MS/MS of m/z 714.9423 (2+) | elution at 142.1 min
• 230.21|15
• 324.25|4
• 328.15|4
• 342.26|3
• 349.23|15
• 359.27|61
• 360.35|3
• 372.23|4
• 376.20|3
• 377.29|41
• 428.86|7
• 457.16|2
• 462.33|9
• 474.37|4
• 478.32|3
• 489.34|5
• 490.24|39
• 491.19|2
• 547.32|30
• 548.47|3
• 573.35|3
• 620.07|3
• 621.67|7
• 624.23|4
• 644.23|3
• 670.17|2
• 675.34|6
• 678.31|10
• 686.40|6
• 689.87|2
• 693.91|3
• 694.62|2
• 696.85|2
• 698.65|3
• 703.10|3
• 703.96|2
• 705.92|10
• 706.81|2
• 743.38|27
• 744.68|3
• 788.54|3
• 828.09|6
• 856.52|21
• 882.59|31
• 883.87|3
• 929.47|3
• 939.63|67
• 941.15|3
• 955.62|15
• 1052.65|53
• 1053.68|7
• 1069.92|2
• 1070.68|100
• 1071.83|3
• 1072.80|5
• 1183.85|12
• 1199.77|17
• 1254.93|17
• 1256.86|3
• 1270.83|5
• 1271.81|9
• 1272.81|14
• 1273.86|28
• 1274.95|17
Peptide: (tmt)-FLGPVLVDLAR
How sure: confident, 99%
Competing matches: none
Chemical formula: C65[13C]4H114N15[15N]O16 | Calculated monoisotopic mass: 1427.8703 Da | Matched intensity: 72% | Bond coverage: 9 of 10 | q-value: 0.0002 | Protein match: E3 ubiquitin-protein ligase (PAPYR_5673, A0ABQ8UGX6) | Position in protein: 3563-3573 | Order not shown by the fragments: P4-V5
Labelled peaks: y3-NH3+ at 342.26, a1+ at 349.23, y3+ at 359.27, y3+ isotope at 360.35, b1+ at 377.29, y4-NH3+ at 457.16, a2+ at 462.33, y4+ at 474.37, b2+ at 490.24, b2+ isotope at 491.19, b3+ at 547.32, b3+ isotope at 548.47, y5+ at 573.35, y6+ at 686.40, prec-H2O++ at 705.92, b5+ at 743.38, b6+ at 856.52, y8+ at 882.59, y9+ at 939.63, b7+ at 955.62, y10+ at 1052.65, y10+ isotope at 1053.68, b8+ at 1070.68, b8+ isotope at 1071.83, b9+ at 1183.85, b10+ at 1254.93

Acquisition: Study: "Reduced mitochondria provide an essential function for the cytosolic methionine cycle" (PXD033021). The biological material was derived from Paratrimastix pyriformis. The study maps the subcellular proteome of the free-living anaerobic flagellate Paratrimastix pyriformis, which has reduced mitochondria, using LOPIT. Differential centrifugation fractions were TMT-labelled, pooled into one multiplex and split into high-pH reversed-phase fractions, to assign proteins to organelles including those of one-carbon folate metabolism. Conditions of this sample: material: cells; tmt channels: differential centrifugation subcellular fractions (LOPIT). Protein digestion was performed with trypsin. Instrument used: Orbitrap Fusion. Fragmentation used: CID. Fragment tolerance: 0.5 m/z.